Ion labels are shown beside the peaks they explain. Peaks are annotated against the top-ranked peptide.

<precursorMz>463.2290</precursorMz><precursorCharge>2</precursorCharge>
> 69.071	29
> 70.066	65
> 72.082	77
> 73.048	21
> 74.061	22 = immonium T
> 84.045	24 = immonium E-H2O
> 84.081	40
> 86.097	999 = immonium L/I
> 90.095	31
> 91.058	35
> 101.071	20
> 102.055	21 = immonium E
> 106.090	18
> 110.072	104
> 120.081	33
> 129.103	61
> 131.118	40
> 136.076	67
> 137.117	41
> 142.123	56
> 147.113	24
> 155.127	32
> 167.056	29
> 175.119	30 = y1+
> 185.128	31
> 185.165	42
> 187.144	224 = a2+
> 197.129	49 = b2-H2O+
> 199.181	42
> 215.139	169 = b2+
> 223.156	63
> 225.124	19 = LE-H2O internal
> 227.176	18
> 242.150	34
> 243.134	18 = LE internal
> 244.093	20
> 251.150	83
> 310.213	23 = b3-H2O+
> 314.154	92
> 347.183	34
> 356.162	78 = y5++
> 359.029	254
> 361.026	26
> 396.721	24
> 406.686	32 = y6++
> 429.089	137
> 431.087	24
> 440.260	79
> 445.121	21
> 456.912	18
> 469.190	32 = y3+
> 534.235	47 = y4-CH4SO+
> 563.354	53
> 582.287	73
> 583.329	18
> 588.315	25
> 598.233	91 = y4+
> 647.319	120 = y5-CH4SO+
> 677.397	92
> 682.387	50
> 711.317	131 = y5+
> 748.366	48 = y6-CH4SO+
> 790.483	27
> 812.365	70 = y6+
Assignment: ITLEM[+15.9949]M[+15.9949]R (near certain)
Modifications: oxidation on M5 and oxidation on M6
Monoisotopic mass: 924.4409 Da
Precursor mass error: +2.8 ppm
Backbone bonds with an ion: 5 of 6
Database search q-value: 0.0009
Protein match: Proline dehydrogenase 1, mitochondrial (slgA, Q04499)
Position in protein: 461-467
Protein's organism: Drosophila melanogaster
Precursor neutral mass: 924.443 Da
Stretches of unproven order: none

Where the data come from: Sampled organism(s): Drosophila melanogaster. Sample details: strain: S2R+; material: cells; silac mix: Hakai knockdown (heavy) vs lacZ control knockdown (light), forward. Digestion enzyme: trypsin. Mass spectrometer: Q Exactive Plus. Fragmentation method: HCD.